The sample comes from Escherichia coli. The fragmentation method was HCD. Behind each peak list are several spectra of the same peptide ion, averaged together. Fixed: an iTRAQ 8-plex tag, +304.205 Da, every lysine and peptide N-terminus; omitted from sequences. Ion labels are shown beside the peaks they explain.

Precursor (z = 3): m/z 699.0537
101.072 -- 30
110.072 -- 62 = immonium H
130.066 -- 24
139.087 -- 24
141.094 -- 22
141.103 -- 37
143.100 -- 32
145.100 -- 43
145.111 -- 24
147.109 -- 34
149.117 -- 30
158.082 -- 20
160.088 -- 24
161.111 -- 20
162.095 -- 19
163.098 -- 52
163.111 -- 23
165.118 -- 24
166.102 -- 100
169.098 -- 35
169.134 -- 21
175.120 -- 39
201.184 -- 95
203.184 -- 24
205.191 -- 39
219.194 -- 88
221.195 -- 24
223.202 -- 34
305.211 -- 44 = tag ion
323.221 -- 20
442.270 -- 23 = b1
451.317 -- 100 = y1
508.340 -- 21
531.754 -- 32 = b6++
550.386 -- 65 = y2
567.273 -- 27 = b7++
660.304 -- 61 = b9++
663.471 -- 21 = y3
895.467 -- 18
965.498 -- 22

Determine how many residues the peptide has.
Length: 13 residues.

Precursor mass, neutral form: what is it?
2094.139 Da, from (m/z − 1.00728) × 3.

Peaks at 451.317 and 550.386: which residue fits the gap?
The separation is 99.069, consistent with valine (V) at residue mass 99.068.

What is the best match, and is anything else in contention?
1. HM(+15.99)GWTEAADLIVK (confidence 98%)